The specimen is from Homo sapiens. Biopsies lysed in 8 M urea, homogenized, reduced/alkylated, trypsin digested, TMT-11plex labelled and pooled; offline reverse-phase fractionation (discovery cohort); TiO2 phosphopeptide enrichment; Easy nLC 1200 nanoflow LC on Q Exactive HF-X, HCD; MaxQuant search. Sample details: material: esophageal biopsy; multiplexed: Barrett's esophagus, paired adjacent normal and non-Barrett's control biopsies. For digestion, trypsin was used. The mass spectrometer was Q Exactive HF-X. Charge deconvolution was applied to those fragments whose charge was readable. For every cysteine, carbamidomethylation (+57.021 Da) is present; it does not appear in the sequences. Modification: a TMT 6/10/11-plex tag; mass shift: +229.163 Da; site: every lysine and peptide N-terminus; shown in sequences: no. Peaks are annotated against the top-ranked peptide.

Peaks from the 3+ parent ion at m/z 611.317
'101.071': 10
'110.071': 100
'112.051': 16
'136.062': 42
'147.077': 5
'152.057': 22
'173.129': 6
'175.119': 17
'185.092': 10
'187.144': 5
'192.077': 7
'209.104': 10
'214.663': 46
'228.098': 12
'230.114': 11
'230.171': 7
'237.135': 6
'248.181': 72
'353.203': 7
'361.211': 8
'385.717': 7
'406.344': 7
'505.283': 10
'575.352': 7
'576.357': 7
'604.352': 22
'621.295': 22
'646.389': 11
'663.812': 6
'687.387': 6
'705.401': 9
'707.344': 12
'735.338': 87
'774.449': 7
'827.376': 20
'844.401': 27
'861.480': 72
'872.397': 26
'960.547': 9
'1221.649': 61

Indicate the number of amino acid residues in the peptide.
14 amino acid residues.

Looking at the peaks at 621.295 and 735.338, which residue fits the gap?
The spacing of 114.043 matches asparagine (N), whose residue mass is 114.043.

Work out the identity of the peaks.
y1 = 175.119, y5 = 575.352, y6 = 646.389, y7 = 774.449, y8 = 861.480, y9 = 960.547, b1 = 361.211, b3 = 621.295, b4 = 735.338, b5 = 872.397, b10-H2O 2+ = 663.812, a4 = 707.344, a5 = 844.401, internal HV = 237.135, immonium Q = 101.071, immonium H = 110.071, tag ion = 230.171

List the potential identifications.
#1 MMENHVSQASVTIR - 0.99

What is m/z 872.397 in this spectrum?
Ion b5 is the peak at m/z 872.397: the first 5 residues (MMENH), charge 1+.

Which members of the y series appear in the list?
y1, y5, y6, y7, y8 and y9.

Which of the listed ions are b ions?
b1, b3, b4 and b5.